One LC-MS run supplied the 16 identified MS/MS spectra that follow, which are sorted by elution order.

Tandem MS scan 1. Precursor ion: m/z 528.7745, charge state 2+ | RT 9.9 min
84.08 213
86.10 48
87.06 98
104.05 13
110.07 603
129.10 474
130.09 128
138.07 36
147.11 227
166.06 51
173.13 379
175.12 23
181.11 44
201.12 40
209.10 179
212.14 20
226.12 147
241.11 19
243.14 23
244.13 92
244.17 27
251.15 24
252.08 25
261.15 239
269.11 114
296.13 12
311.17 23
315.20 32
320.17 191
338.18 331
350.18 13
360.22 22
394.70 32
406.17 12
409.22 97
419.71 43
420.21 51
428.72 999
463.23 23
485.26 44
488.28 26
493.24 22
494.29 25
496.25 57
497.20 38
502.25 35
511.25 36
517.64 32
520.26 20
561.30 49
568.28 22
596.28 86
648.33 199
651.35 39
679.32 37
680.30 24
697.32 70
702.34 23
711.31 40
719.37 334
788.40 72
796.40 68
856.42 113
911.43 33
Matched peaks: 147.11 = y1 | 261.15 = y2 | 360.22 = y3 | 561.30 = y5 | 648.33 = y6 | 719.37 = y7 | 856.42 = y8 | 428.72 = y8(2+) | 485.26 = y9(2+) | 201.12 = b2 | 338.18 = b3 | 409.22 = b4 | 496.25 = b5 | 697.32 = b7 | 796.40 = b8 | 129.10 = y1-H2O | 130.09 = y1-NH3 | 243.14 = y2-H2O | 244.13 = y2-NH3 | 702.34 = y7-NH3 | 419.71 = y8-H2O(2+) | 420.21 = y8-NH3(2+) | 320.17 = b3-H2O | 679.32 = b7-H2O | 680.30 = b7-NH3 | 173.13 = a2 | 520.26 = p-NH3(2+) | 181.11 = internal HA-CO | 209.10 = internal HA | 251.15 = internal IH | 296.13 = internal HAS | 84.08 = imm. K-NH3 | 86.10 = imm. L/I | 87.06 = imm. N | 110.07 = imm. H
Peptide call: SIHASSNVNK (confidence 0.99)

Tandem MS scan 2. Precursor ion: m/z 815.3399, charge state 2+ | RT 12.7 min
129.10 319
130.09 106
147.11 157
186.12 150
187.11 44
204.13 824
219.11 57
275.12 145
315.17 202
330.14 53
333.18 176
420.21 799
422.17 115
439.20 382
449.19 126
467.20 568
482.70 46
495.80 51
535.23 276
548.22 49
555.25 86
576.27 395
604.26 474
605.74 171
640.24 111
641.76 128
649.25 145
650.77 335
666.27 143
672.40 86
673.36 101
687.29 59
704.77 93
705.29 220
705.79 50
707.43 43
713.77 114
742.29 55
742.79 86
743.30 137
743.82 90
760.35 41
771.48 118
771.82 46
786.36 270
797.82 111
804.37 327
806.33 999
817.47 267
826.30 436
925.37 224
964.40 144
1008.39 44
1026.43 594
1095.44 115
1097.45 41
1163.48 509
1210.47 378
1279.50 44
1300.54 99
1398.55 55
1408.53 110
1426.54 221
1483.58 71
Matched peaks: 147.11 = y1 | 204.13 = y2 | 333.18 = y3 | 420.21 = y4 | 535.23 = y5 | 666.27 = y6 | 826.30 = y7 | 925.37 = y8 | 1026.43 = y9 | 1163.48 = y10 | 1300.54 = y11 | 650.77 = y11(2+) | 771.82 = y14(2+) | 330.14 = b4 | 467.20 = b5 | 604.26 = b6 | 804.37 = b8 | 964.40 = b9 | 482.70 = b9(2+) | 1095.44 = b10 | 548.22 = b10(2+) | 1210.47 = b11 | 605.74 = b11(2+) | 649.25 = b12(2+) | 1426.54 = b13 | 713.77 = b13(2+) | 742.29 = b14(2+) | 129.10 = y1-H2O | 130.09 = y1-NH3 | 186.12 = y2-H2O | 187.11 = y2-NH3 | 315.17 = y3-H2O | 641.76 = y11-H2O(2+) | 449.19 = b5-H2O | 687.29 = b7-H2O | 786.36 = b8-H2O | 1279.50 = b12-H2O | 640.24 = b12-H2O(2+) | 1408.53 = b13-H2O | 704.77 = b13-H2O(2+) | 439.20 = a5 | 1398.55 = a13 | 806.33 = p-H2O(2+) | 275.12 = internal HH | 742.79 = b14(2+) M+1 | 743.30 = b14(2+) M+2
Peptide call: SGGQHHTVC[Carbamidomethyl]MDSEGK (confidence 0.99)

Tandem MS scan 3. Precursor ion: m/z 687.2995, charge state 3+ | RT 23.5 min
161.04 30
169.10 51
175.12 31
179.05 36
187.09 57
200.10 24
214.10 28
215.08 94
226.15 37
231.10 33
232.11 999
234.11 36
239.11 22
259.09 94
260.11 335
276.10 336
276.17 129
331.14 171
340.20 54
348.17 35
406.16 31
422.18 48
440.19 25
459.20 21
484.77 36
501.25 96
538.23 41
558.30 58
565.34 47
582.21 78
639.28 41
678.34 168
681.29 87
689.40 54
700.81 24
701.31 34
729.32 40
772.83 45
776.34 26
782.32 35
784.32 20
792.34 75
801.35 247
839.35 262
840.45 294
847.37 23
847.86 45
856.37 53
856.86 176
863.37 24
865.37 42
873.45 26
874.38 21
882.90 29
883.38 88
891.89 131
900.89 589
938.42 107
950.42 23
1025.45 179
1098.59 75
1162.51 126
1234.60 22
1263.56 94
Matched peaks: 175.12 = y1 | 422.18 = y3 | 582.21 = y4 | 782.32 = y6 | 839.35 = y7 | 938.42 = y8 | 1025.45 = y9 | 1162.51 = y10 | 1263.56 = y11 | 700.81 = y12(2+) | 729.32 = y13(2+) | 772.83 = y14(2+) | 801.35 = y15(2+) | 865.37 = y16(2+) | 900.89 = y17(2+) | 950.42 = y18(2+) | 260.11 = b2 | 331.14 = b3 | 459.20 = b4 | 792.34 = y15-H2O(2+) | 856.37 = y16-H2O(2+) | 856.86 = y16-NH3(2+) | 891.89 = y17-H2O(2+) | 232.11 = a2 | 200.10 = internal AQ | 239.11 = internal HT | 701.31 = y12(2+) M+1
Peptide call: C[Carbamidomethyl]VAQGSGHTHSVGTVC[Carbamidomethyl]C[Carbamidomethyl]SR (confidence 0.99)
Likely also present: EEFKPNKPKPC[Carbamidomethyl] (2+, m/z 687.35): 179.05 = y1 | 259.09 = b2 | 276.10 = y2 | 406.16 = b3 | 501.25 = y4 | 873.45 = b7 | 1098.59 = b9

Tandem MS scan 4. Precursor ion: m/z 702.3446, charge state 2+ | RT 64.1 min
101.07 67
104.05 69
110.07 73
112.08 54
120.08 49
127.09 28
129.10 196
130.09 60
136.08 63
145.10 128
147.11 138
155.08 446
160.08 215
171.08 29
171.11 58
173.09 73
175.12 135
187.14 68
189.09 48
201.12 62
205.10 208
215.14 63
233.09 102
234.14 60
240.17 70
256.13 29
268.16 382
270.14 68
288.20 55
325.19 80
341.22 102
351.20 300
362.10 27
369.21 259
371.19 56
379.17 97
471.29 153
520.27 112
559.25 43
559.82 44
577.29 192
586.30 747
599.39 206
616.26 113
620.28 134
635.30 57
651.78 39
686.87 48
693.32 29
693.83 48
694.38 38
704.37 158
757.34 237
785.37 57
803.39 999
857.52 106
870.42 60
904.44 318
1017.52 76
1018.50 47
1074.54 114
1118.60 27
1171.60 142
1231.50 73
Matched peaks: 147.11 = y1 | 234.14 = y2 | 520.27 = y5 | 635.30 = y6 | 803.39 = y8 | 904.44 = y9 | 1017.52 = y10 | 1074.54 = y11 | 1171.60 = y12 | 586.30 = y12(2+) | 233.09 = b2 | 129.10 = y1-H2O | 130.09 = y1-NH3 | 785.37 = y8-H2O | 577.29 = y12-H2O(2+) | 205.10 = a2 | 693.83 = p-NH3(2+) | 127.09 = internal PG-CO | 155.08 = internal PG | 171.11 = internal GL | 187.14 = internal LT-CO | 215.14 = internal LT | 256.13 = internal TPG | 268.16 = internal PGL | 270.14 = internal TPA | 369.21 = internal TPGL | 101.07 = imm. Q | 104.05 = imm. M
Peptide call: MTPGLTPAN[Deamidated]SQASK (confidence 0.95)

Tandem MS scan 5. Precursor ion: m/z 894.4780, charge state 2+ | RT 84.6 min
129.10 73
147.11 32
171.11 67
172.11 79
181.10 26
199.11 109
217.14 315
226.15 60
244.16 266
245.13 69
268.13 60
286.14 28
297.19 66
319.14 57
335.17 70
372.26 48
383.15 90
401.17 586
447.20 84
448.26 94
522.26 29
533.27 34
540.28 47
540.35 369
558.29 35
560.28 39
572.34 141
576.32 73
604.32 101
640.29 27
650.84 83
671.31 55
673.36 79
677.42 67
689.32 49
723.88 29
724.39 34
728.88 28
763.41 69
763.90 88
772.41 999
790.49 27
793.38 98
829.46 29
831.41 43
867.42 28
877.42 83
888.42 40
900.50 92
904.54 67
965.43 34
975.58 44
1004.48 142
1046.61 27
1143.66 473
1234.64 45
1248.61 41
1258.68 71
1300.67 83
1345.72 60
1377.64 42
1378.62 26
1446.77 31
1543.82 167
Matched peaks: 147.11 = y1 | 244.16 = y2 | 372.26 = y3 | 540.35 = y5 | 677.42 = y6 | 790.49 = y7 | 904.54 = y8 | 975.58 = y9 | 1046.61 = y10 | 1143.66 = y11 | 572.34 = y11(2+) | 1258.68 = y12 | 1345.72 = y13 | 673.36 = y13(2+) | 1446.77 = y14 | 723.88 = y14(2+) | 1543.82 = y15 | 772.41 = y15(2+) | 245.13 = b2 | 1248.61 = b12 | 129.10 = y1-H2O | 226.15 = y2-H2O | 763.41 = y15-H2O(2+) | 217.14 = a2 | 171.11 = internal PT-CO | 181.10 = internal PT-H2O | 199.11 = internal PT | 268.13 = internal PTS-H2O | 286.14 = internal PTS | 297.19 = internal PAK | 401.17 = internal PTSD | 604.32 = internal PAANLH | 724.39 = y14(2+) M+1 | 763.90 = y15-H2O(2+) M+1
Peptide call: MIPTSDPAANLHPAKPK (confidence 0.99)

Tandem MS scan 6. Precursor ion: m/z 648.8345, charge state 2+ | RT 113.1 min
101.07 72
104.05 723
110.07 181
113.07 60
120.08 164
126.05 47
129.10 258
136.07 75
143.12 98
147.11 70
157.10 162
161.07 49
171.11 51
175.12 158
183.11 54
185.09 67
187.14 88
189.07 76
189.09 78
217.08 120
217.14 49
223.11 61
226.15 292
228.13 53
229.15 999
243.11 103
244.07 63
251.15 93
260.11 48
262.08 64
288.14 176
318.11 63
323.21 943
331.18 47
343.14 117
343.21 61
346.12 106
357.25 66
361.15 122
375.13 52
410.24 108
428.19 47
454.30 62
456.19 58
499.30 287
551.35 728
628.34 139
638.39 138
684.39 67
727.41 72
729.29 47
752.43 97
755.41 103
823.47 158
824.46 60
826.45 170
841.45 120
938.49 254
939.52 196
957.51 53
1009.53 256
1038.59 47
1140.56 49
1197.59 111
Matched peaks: 229.15 = y2 | 357.25 = y3 | 454.30 = y4 | 551.35 = y5 | 638.39 = y6 | 752.43 = y7 | 823.47 = y8 | 938.49 = y9 | 1009.53 = y10 | 1140.56 = y11 | 1197.59 = y12 | 157.10 = b2 | 288.14 = b3 | 456.19 = b5-H2O | 729.29 = b8-NH3 | 129.10 = a2 | 161.07 = internal GM-CO | 185.09 = internal SP | 189.07 = internal GM | 226.15 = internal PK | 260.11 = internal GMA | 318.11 = internal MAD | 323.21 = internal PPK | 375.13 = internal GMAD | 410.24 = internal SPPK | 104.05 = imm. M
Peptide call: VGMADANSPPKPL (confidence 0.99)

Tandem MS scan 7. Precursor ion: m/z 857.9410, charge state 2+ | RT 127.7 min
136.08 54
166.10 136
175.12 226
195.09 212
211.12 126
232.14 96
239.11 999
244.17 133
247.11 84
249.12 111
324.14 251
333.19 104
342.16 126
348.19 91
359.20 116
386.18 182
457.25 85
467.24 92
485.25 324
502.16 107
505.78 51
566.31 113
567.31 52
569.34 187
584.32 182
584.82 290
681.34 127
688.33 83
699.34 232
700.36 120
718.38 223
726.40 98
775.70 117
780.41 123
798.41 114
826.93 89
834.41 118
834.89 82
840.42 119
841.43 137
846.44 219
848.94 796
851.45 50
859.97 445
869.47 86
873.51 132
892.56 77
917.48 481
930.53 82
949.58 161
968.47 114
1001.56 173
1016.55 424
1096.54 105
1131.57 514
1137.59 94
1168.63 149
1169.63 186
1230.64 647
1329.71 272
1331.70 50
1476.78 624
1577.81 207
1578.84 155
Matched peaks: 175.12 = y1 | 232.14 = y2 | 333.19 = y3 | 718.38 = y7 | 846.44 = y8 | 917.48 = y9 | 1016.55 = y10 | 1131.57 = y11 | 1230.64 = y12 | 1329.71 = y13 | 1476.78 = y14 | 1577.81 = y15 | 239.11 = b2 | 386.18 = b3 | 485.25 = b4 | 584.32 = b5 | 699.34 = b6 | 798.41 = b7 | 700.36 = y7-H2O | 467.24 = b4-H2O | 566.31 = b5-H2O | 681.34 = b6-H2O | 780.41 = b7-H2O | 851.45 = b8-H2O | 211.12 = a2 | 457.25 = a4 | 848.94 = p-H2O(2+) | 249.12 = internal TF | 348.19 = internal TFV
Peptide call: HTFVVDVAQGTQVTGR (confidence 0.90)

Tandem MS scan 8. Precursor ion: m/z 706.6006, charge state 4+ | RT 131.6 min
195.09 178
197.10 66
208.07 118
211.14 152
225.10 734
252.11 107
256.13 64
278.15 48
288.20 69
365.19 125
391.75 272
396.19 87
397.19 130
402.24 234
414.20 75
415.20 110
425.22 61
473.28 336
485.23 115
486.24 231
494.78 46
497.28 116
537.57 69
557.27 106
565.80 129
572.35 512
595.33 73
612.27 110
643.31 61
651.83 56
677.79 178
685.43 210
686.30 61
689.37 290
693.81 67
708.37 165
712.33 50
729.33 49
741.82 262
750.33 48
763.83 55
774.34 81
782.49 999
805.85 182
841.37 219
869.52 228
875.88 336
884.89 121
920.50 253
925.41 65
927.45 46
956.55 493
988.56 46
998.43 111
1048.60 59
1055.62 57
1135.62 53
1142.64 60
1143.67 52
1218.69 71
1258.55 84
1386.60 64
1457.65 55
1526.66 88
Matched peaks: 288.20 = y2 | 402.24 = y4 | 473.28 = y5 | 572.35 = y6 | 685.43 = y7 | 782.49 = y8 | 391.75 = y8(2+) | 869.52 = y9 | 956.55 = y10 | 1055.62 = y11 | 1142.64 = y12 | 225.10 = b2 | 998.43 = b9 | 612.27 = b11(2+) | 677.79 = b12(2+) | 741.82 = b13(2+) | 805.85 = b14(2+) | 537.57 = b14(3+) | 841.37 = b15(2+) | 884.89 = b16(2+) | 875.88 = b16-H2O(2+) | 925.41 = b17-H2O(2+) | 197.10 = a2 | 211.14 = internal PI
Peptide call: SHPSSYTTHPQMQQASVSSPIVAGGLR (confidence 0.99)

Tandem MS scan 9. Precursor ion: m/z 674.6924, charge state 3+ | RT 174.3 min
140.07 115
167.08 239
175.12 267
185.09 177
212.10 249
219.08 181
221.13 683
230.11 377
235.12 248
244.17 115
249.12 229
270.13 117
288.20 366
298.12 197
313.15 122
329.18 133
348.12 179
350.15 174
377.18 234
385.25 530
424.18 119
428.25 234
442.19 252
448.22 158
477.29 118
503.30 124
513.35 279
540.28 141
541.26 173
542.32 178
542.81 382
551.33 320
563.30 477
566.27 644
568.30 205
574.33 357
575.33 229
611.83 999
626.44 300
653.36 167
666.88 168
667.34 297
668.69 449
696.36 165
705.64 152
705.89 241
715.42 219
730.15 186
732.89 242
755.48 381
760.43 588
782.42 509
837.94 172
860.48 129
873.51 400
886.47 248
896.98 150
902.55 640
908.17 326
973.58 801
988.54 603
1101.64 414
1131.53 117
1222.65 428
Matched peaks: 175.12 = y1 | 503.30 = y4 | 574.33 = y5 | 760.43 = y7 | 873.51 = y8 | 988.54 = y9 | 563.30 = y10(2+) | 1222.65 = y11 | 611.83 = y11(2+) | 732.89 = y13(2+) | 896.98 = y16(2+) | 230.11 = b2 | 428.25 = y8-H2O(2+) | 667.34 = y12-H2O(2+) | 837.94 = y15-NH3(2+) | 212.10 = b2-H2O | 313.15 = b3-H2O | 442.19 = b4-NH3 | 540.28 = b5-H2O | 541.26 = b5-NH3 | 653.36 = b6-H2O | 1131.53 = b10-H2O | 566.27 = b10-H2O(2+) | 668.69 = p-H2O(3+) | 235.12 = internal PH | 329.18 = internal TQV | 350.15 = internal PHD
Peptide call: QTTQVIEPHDISVALNTR (confidence 0.99)
Likely also present: TFQAFELKPLR (2+, m/z 675.38): 249.12 = b2 | 288.20 = y2 | 377.18 = b3 | 385.25 = y3 | 448.22 = b4 | 513.35 = y4 | 755.48 = y6 | 902.55 = y7 | 973.58 = y8 | 1101.64 = y9

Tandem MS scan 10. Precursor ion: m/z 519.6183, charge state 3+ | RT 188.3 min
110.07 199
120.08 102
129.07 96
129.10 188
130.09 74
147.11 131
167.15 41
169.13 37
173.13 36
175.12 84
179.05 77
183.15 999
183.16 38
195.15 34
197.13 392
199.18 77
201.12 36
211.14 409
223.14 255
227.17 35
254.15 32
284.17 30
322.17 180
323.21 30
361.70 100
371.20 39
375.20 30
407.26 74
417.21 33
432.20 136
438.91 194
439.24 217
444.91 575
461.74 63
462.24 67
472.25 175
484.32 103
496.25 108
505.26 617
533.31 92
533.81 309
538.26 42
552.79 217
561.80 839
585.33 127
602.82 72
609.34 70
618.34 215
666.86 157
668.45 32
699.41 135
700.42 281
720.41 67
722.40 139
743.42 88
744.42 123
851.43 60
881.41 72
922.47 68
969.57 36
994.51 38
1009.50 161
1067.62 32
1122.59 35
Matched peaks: 147.11 = y1 | 284.17 = y2 | 371.20 = y3 | 472.25 = y4 | 585.33 = y5 | 722.40 = y6 | 361.70 = y6(2+) | 851.43 = y7 | 922.47 = y8 | 461.74 = y8(2+) | 1009.50 = y9 | 505.26 = y9(2+) | 1122.59 = y10 | 561.80 = y10(2+) | 618.34 = y11(2+) | 666.86 = y12(2+) | 444.91 = y12(3+) | 322.17 = b3 | 129.10 = y1-H2O | 130.09 = y1-NH3 | 417.21 = y7-H2O(2+) | 496.25 = y9-H2O(2+) | 552.79 = y10-H2O(2+) | 609.34 = y11-H2O(2+) | 197.13 = a2 | 173.13 = internal IS-CO | 183.15 = internal IP-CO | 199.18 = internal II-CO | 201.12 = internal IS | 211.14 = internal IP | 227.17 = internal II | 110.07 = imm. H | 462.24 = y8(2+) M+1
Peptide call: [Gln->pyro-Glu]-QIPIISAEHLTSHK (confidence 0.99)

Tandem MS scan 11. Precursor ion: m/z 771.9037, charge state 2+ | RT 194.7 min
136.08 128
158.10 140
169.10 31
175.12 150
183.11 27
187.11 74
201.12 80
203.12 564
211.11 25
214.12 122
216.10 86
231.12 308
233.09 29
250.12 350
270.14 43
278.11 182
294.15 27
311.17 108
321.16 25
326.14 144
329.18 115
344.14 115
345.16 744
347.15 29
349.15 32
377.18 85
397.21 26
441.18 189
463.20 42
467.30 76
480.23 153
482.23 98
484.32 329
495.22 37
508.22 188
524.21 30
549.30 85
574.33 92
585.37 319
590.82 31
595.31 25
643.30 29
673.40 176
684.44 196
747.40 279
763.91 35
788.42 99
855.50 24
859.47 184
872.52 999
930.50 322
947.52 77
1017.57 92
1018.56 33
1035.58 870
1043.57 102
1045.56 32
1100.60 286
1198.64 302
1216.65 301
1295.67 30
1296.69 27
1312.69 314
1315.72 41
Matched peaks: 175.12 = y1 | 484.32 = y4 | 585.37 = y5 | 684.44 = y6 | 872.52 = y8 | 1035.58 = y9 | 1198.64 = y10 | 1312.69 = y11 | 231.12 = b2 | 345.16 = b3 | 508.22 = b4 | 467.30 = y4-NH3 | 1017.57 = y9-H2O | 1018.56 = y9-NH3 | 590.82 = y10-H2O(2+) | 1295.67 = y11-NH3 | 203.12 = a2 | 480.23 = a4 | 169.10 = internal SV-H2O | 183.11 = internal VT-H2O | 187.11 = internal SV | 201.12 = internal VT | 214.12 = internal VN | 250.12 = internal NY-CO | 278.11 = internal NY | 377.18 = internal VNY | 441.18 = internal NYY | 136.08 = imm. Y
Peptide call: MVNYYTSVTPVLR (confidence 0.99)

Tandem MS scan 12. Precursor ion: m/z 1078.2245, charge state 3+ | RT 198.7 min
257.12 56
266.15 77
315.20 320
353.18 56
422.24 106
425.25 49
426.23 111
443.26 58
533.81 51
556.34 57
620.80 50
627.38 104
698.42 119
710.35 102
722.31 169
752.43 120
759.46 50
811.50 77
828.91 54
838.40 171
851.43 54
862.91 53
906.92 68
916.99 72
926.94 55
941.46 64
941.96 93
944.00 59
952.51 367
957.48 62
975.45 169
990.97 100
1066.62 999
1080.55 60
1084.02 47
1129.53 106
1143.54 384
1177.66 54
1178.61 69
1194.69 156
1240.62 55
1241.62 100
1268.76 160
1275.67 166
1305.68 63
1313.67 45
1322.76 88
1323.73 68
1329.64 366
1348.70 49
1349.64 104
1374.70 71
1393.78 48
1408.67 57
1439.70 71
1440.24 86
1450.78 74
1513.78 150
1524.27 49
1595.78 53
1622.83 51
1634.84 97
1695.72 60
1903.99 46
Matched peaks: 315.20 = y3 | 443.26 = y4 | 556.34 = y5 | 627.38 = y6 | 698.42 = y7 | 811.50 = y8 | 1066.62 = y11 | 533.81 = y11(2+) | 1194.69 = y12 | 1393.78 = y14 | 952.51 = y20(2+) | 1329.64 = b14 | 1084.02 = b23(2+) | 425.25 = y4-H2O | 426.23 = y4-NH3 | 1177.66 = y12-NH3 | 944.00 = y20-NH3(2+) | 266.15 = b3-H2O | 1408.67 = b15-H2O | 257.12 = internal QQ | 353.18 = internal PPAS | 422.24 = internal PAPGV
Peptide call: SVPAPGVPHSDVGEPPASTGAQQPSALAALQPAK (confidence 0.90)

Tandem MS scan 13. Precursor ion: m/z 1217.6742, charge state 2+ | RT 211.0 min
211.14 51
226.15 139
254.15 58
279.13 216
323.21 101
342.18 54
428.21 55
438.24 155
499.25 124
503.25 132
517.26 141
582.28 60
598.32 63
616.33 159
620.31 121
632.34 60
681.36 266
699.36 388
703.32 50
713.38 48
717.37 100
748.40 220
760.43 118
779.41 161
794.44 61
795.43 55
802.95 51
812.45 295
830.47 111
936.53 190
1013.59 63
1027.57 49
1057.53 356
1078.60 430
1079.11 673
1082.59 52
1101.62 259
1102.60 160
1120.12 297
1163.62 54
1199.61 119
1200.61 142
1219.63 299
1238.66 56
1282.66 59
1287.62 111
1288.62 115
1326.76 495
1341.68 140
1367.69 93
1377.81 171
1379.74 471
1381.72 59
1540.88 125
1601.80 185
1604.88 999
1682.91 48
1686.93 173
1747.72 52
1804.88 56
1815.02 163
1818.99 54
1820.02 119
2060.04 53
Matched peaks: 279.13 = y2 | 620.31 = y5 | 748.40 = y6 | 1057.53 = y9 | 1379.74 = y12 | 1604.88 = y14 | 802.95 = y14(2+) | 1818.99 = y16 | 503.25 = b6 | 616.33 = b7 | 717.37 = b8 | 1377.81 = b14 | 1686.93 = b17 | 1815.02 = b18 | 1078.60 = b21(2+) | 681.36 = y12-H2O(2+) | 794.44 = y14-NH3(2+) | 254.15 = b3-H2O | 428.21 = b5-H2O | 598.32 = b7-H2O | 699.36 = b8-H2O | 812.45 = b9-H2O | 211.14 = internal IP | 226.15 = internal PK | 323.21 = internal PKP | 342.18 = internal PLM | 438.24 = internal KPPD | 632.34 = internal PPKPPD | 1079.11 = b21(2+) M+1
Peptide call: VTASSGITIPKPPKPPDKPLMPY (confidence 0.90)

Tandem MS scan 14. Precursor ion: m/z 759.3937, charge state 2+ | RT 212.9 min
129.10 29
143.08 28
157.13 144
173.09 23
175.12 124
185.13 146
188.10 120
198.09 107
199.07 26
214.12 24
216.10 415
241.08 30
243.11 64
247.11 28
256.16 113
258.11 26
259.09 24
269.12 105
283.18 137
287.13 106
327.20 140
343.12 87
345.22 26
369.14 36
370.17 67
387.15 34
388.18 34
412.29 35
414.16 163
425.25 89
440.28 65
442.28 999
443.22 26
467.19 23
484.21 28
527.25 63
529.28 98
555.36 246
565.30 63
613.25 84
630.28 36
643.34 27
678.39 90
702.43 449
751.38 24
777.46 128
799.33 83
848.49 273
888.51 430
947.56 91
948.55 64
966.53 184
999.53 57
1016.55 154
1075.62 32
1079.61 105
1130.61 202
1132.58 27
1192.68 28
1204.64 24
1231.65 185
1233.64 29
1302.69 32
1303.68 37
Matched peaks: 175.12 = y1 | 345.22 = y3 | 442.28 = y4 | 555.36 = y5 | 702.43 = y6 | 888.51 = y7 | 1130.61 = y9 | 1231.65 = y10 | 1302.69 = y11 | 216.10 = b2 | 287.13 = b3 | 388.18 = b4 | 630.28 = b6 | 425.25 = y4-NH3 | 999.53 = y8-NH3 | 198.09 = b2-H2O | 199.07 = b2-NH3 | 269.12 = b3-H2O | 370.17 = b4-H2O | 484.21 = b5-H2O | 613.25 = b6-NH3 | 799.33 = b7-NH3 | 188.10 = a2 | 173.09 = internal TA | 243.11 = internal NQ
Peptide call: NTATNQWFIPAVR (confidence 0.90); else NTATNQWFLPAVR (confidence 0.10)
Mass alone cannot separate the I and L versions.

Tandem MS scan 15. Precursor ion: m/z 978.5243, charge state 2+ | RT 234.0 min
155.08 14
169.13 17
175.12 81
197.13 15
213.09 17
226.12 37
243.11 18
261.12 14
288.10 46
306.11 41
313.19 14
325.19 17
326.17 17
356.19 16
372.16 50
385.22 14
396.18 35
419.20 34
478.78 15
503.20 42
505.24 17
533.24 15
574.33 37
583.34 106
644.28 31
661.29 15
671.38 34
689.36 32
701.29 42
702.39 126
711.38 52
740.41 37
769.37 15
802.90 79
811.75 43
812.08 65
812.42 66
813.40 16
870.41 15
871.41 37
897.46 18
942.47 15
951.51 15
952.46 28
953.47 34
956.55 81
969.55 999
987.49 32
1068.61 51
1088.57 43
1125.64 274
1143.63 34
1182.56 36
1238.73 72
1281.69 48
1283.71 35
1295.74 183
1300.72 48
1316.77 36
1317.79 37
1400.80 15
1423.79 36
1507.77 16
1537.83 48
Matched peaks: 175.12 = y1 | 574.33 = y5 | 702.39 = y7 | 969.55 = y10 | 1068.61 = y11 | 1125.64 = y12 | 1238.73 = y13 | 1295.74 = y14 | 1423.79 = y15 | 1537.83 = y16 | 306.11 = b3 | 419.20 = b4 | 533.24 = b5 | 987.49 = b10 | 288.10 = b3-H2O | 644.28 = b6-NH3 | 701.29 = b7-NH3 | 813.40 = b8-H2O | 870.41 = b9-H2O | 505.24 = a5 | 155.08 = internal PG | 169.13 = internal VP-CO | 197.13 = internal VP | 243.11 = internal NQ | 325.19 = internal PGIG | 356.19 = internal LNQ
Peptide call: SSMLNQGLGVPGIGATQGLR (confidence 0.90)

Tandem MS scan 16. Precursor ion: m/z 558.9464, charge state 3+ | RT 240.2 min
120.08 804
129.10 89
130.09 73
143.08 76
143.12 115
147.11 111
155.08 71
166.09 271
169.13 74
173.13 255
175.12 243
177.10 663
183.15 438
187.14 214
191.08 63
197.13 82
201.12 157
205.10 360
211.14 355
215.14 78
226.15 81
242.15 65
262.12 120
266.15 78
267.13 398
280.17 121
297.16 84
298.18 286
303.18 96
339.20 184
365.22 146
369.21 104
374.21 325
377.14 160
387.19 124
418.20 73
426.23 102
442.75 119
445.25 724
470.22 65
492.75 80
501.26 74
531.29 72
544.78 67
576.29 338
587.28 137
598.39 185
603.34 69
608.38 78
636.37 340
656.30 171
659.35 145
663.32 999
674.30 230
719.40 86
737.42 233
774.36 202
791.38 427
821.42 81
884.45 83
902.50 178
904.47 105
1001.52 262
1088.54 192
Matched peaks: 175.12 = y1 | 303.18 = y2 | 374.21 = y3 | 445.25 = y4 | 576.29 = y5 | 663.32 = y6 | 791.38 = y7 | 904.47 = y8 | 1001.52 = y9 | 501.26 = y9(2+) | 1088.54 = y10 | 544.78 = y10(2+) | 205.10 = b2 | 262.12 = b3 | 377.14 = b4 | 587.28 = b6 | 674.30 = b7 | 884.45 = b9 | 774.36 = y7-NH3 | 387.19 = y7-H2O(2+) | 492.75 = y9-NH3(2+) | 656.30 = b7-H2O | 177.10 = a2 | 143.08 = internal AA | 173.13 = internal LS-CO | 183.15 = internal PL-CO | 201.12 = internal LS | 211.14 = internal PL | 242.15 = internal LQ | 280.17 = internal PLS-H2O | 298.18 = internal PLS | 339.20 = internal PLQ | 426.23 = internal SPLQ | 636.37 = internal PLSPLQ | 120.08 = imm. F
Peptide call: GFGDPLSPLQSMAAQR (confidence 0.99)

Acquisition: Sample source (organism): Homo sapiens. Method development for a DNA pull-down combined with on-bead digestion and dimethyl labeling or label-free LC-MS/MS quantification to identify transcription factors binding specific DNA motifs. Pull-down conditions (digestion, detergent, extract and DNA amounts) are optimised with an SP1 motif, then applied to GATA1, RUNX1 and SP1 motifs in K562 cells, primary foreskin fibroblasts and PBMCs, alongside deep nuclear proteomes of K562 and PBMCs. Conditions of this sample: strain: K562; treatment: none (nuclear proteome); extract: nuclear extract, FASP digest; method: label-free, SAX fractionation; fraction: SAX pH 11. The fragmentation method was HCD.